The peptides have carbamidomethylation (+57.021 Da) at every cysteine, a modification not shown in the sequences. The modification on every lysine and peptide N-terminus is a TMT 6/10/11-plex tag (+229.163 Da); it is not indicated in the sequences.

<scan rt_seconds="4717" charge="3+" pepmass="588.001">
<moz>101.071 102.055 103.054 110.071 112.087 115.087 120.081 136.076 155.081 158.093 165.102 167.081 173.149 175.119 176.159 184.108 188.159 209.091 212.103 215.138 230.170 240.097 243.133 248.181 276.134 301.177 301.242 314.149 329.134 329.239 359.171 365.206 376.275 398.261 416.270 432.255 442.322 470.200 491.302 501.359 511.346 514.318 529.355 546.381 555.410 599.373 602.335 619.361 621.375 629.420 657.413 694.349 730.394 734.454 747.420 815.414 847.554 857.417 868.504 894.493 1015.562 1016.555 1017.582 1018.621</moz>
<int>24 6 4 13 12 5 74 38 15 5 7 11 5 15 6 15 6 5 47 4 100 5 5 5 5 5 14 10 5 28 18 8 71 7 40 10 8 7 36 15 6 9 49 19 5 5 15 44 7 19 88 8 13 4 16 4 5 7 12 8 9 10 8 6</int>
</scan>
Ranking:
  VSLQPNFQQDK, probability 99%
Modified residues: only the fixed ones; Intensity explained: 71%; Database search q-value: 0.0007
Assigned peaks:
ion	m/z
Imm-Q	101.071
Imm-F	120.081
PN-CO internal	184.108
PN internal	212.103
cleaved tag	230.170
FQ internal	276.134
y3-H2O++	301.177
a1	301.242
b1	329.239
PNF internal	359.171
y4-H2O++	365.206
y1	376.275
b2-H2O	398.261
b2	416.270
y2	491.302
a3	501.359
b3-H2O	511.346
b3	529.355
y3-NH3	602.335
y3	619.361
a4	629.420
b4	657.413
y4-NH3	730.394
y4	747.420
b6	868.504
y5	894.493

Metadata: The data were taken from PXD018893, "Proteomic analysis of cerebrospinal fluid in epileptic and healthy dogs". This one is from Canis lupus familiaris. Cerebrospinal fluid proteomes of healthy dogs, dogs with idiopathic epilepsy with or without antiepileptic medication, and dogs with seizures due to structural brain abnormalities were compared. Individual samples were TMT-labelled and multiplexed with a pooled internal standard. The sample: material: cerebrospinal fluid. Proteins were cut into peptides with trypsin. Mass spectrometer: Q Exactive Plus.